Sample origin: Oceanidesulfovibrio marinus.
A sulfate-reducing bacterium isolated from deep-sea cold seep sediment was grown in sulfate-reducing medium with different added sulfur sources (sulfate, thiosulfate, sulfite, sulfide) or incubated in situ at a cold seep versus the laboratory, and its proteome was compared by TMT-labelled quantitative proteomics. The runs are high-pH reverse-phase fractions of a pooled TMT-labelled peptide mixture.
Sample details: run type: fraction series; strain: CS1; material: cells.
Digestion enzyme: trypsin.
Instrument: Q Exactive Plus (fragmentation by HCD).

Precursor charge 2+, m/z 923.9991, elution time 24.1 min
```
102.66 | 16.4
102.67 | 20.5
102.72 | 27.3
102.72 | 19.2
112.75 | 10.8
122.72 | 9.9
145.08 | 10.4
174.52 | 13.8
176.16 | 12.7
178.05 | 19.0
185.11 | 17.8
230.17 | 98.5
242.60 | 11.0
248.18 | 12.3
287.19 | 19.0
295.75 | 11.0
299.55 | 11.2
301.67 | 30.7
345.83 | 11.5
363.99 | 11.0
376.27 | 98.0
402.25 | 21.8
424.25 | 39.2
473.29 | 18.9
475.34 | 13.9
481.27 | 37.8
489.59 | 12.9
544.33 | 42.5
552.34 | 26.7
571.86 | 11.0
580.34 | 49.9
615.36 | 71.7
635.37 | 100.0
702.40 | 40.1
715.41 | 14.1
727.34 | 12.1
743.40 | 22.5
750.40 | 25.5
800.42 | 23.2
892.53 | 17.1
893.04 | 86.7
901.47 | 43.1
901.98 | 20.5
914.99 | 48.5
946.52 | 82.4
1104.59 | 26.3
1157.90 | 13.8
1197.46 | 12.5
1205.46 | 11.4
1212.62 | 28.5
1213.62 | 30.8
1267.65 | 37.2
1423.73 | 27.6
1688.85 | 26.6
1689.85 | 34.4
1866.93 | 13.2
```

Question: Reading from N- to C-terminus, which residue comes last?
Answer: K, lysine.

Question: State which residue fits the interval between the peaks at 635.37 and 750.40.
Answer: Observed 115.03, residue mass 115.03, matched to aspartate (D).

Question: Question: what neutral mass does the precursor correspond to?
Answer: 1845.984 Da, the result of (m/z minus 1.00728) times 2.

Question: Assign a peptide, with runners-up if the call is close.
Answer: (+229.16)-GHGVYGTPVDC(+57.02)VK(+229.16) 0.99

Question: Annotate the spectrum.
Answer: 376.27 (y1), 475.34 (y2), 635.37 (y3), 750.40 (y4), 946.52 (y6), 1104.59 (y8), 1267.65 (y9), 1423.73 (y11), 287.19 (b1), 424.25 (b2), 481.27 (b3), 580.34 (b4), 743.40 (b5), 800.42 (b6), 901.47 (b7), 1212.62 (b10), 552.34 (a4), 715.41 (a5), 914.99 (parent-H2O(2+)), 230.17 (whole tag), 1213.62 (b10 iso1)

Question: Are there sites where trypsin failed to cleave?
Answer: It has none.

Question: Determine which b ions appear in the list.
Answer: b1, b2, b3, b4, b5, b6, b7 and b10.

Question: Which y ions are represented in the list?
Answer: y1, y2, y3, y4, y6, y8, y9 and y11.